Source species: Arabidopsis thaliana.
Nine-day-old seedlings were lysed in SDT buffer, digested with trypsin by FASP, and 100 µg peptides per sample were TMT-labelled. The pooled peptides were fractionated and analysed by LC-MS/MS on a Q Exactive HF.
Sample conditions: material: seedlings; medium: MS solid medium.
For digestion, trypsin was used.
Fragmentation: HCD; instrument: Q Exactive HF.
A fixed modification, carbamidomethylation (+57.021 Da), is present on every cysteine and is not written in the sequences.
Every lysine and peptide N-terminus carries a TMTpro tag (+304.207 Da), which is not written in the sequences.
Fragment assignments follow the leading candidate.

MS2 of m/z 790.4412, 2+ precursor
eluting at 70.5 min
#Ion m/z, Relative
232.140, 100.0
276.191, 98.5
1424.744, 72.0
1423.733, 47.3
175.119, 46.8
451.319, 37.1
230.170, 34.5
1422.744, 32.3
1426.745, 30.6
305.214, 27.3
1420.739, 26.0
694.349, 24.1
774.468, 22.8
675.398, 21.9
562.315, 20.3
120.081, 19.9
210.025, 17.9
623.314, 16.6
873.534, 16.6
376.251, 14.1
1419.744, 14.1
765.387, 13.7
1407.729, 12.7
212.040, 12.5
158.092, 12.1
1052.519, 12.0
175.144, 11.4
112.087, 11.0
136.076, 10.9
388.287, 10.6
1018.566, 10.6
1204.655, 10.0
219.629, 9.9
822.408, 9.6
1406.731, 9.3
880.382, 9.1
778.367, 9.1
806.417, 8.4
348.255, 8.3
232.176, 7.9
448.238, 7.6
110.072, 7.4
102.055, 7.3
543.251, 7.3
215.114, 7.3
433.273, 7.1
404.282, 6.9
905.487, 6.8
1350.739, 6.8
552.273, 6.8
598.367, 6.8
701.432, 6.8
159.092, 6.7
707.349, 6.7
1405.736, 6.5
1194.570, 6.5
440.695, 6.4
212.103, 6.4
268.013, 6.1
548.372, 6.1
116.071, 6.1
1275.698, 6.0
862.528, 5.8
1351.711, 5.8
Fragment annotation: y_1 +R = 175.12; y_2 +G = 232.14; y_6 = 707.35; y_7 +V = 806.42; y_8 +V = 905.49; y_9 +I = 1018.57; b_1 +A = 376.25; b_2 +G = 433.27; b_3 +E = 562.32; b_4 +I = 675.40; b_5 +V = 774.47; b_6 +V = 873.53; y_1-NH3 = 158.09; y_2-NH3 = 215.11; y_5-NH3 = 543.25; a_1 = 348.26; immonium E = 102.06; immonium R-NH3 = 112.09; immonium F = 120.08; whole tag = 305.21
Best hit: AGEIVVFNVDGR
Chance of being right: 0.99
Other candidates: none found
Mods: only the fixed ones
Chemical formula: C64[13C]7H115N17[15N]2O21
Explained intensity: 35%
Backbone bonds with an ion: 8 of 11
Neutral mass: 1578.868 Da
Order taken from the database: F7-D10